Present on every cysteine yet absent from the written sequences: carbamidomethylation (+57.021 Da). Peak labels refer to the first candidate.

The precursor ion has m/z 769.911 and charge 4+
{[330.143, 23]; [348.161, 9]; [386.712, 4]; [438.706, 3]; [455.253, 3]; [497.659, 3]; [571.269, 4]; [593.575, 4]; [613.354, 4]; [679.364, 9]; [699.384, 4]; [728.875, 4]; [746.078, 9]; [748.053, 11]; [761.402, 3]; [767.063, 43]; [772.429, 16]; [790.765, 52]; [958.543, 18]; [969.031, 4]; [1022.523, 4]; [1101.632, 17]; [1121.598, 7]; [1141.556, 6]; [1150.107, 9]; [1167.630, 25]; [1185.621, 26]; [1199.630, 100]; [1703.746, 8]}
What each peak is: 679.364 (y6) | 455.253 (b6) | 1101.632 (b11) | 969.031 (b19(2+)) | 1121.598 (b22(2+)) | 748.053 (b22(3+)) | 1150.107 (b23(2+)) | 767.063 (b23(3+)) | 1199.630 (b24(2+)) | 1141.556 (b23-NH3(2+))
Leading candidate: AGAGVVKYELLKPTSEHGVTGM(+15.99)GVPYSISI - weak

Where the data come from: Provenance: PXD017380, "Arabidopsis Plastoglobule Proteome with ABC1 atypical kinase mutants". The sample analysed here came from Arabidopsis thaliana. Recorded for this sample: strain: Col-0; time: 2.5 weeks growth; medium: soil, 16 hour photoperiod. The digesting enzyme was trypsin. The instrument was Q Exactive.